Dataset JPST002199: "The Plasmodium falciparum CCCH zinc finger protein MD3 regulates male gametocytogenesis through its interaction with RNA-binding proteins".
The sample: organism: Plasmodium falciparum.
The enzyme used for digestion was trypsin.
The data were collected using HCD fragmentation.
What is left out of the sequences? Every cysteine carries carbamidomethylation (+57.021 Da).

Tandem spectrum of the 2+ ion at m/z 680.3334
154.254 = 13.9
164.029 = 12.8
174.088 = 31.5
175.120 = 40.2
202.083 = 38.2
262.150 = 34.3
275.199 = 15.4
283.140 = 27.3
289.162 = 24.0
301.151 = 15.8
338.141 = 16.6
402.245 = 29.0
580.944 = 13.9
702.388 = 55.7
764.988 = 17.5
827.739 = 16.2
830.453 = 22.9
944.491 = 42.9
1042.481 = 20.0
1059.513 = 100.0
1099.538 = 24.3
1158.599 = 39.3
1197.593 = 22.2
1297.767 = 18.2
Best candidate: NSVDNQSNVLNR [confident]
Matched intensity: 70%
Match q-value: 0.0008
Termini: one end was not made by the enzyme
Order not fixed by the main ion series: N1-S2, S7-V9
Peaks accounted for:
- 174.09: a2
- 175.12: y1
- 202.08: b2
- 283.14: b3-H2O
- 289.16: y2
- 301.15: b3
- 402.25: y3
- 702.39: y6
- 830.45: y7
- 944.49: y8
- 1042.48: y9-NH3
- 1059.51: y9
- 1158.60: y10